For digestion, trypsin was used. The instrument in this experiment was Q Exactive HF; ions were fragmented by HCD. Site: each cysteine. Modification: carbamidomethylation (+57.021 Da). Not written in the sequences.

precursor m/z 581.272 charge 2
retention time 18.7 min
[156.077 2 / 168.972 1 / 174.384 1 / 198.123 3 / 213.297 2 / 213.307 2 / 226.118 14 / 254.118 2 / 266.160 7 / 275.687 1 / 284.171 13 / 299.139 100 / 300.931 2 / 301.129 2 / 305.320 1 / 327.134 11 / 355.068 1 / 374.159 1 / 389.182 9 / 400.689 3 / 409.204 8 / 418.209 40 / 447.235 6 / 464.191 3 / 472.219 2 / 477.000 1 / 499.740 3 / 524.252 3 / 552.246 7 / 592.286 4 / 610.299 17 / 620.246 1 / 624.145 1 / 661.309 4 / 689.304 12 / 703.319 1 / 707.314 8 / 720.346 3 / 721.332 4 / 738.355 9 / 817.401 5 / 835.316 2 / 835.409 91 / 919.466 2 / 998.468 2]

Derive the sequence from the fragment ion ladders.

Precursor (2+) at m/z 581.272: neutral mass 1160.529 Da.

y series (read from the C-terminus; start 19.018, water plus a proton):
y2 284.171: +265.153 = a gap that may be H + K (this step gives no order)
y3 447.235: +163.064 = Y
y4 610.299: +163.064 = Y
y5 738.355: +128.056 = Q
y6 835.409: +97.054 = P
y7 998.468: +163.059 = Y
From the last y ion to the whole peptide (MH+): 163.07 = Y

b-ion ladder, read starting at the N-terminus, from a single proton (1.007):
b2 327.134: +326.127 = maybe Y + Y
b4 552.246: +225.112 = a gap that may be P + Q (this step gives no order)

The steps fix YYPQYY[265.153], where a mass stands for residues that they leave open.

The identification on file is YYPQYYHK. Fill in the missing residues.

265.153 Da is HK, whose residues add up to 265.154.
The peptide's calculated mass is 1160.529 Da.

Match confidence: secure
Ion assignments: [(284.171, "y2"), (447.235, "y3"), (610.299, "y4"), (738.355, "y5"), (835.409, "y6"), (418.209, "y6++"), (998.468, "y7"), (499.740, "y7++"), (327.134, "b2"), (552.246, "b4"), (266.160, "y2-H2O"), (592.286, "y4-H2O"), (721.332, "y5-NH3"), (299.139, "a2"), (524.252, "a4"), (198.123, "internal-PQ-CO"), (226.118, "internal-PQ"), (301.129, "internal-YH"), (389.182, "internal-YPQ"), (464.191, "internal-YYH"), (689.304, "internal-PQYYH")]